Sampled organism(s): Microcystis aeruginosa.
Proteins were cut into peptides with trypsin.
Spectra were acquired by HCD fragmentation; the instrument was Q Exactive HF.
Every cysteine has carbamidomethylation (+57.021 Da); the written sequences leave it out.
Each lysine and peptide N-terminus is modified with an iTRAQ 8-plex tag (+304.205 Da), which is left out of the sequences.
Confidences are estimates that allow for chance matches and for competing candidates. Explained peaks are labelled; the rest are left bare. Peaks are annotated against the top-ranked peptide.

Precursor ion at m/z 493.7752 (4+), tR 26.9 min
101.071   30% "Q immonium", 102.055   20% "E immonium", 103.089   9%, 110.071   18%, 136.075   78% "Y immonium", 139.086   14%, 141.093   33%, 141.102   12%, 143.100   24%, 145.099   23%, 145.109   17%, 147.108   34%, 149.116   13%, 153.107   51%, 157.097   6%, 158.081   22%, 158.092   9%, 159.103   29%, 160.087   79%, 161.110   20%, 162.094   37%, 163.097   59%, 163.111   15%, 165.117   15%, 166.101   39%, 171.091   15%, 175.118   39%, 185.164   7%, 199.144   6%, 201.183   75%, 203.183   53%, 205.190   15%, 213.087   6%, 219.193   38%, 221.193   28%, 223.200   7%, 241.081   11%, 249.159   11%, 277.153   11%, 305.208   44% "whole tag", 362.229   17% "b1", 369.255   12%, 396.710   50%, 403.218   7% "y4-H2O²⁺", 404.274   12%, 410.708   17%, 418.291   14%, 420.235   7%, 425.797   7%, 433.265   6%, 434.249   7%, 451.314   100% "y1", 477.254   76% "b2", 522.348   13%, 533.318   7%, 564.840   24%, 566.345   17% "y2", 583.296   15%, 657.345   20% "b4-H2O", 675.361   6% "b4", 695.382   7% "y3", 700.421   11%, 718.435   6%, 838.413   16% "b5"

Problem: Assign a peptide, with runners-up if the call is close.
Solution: {"GDPTYLVVQEDK": 0.99}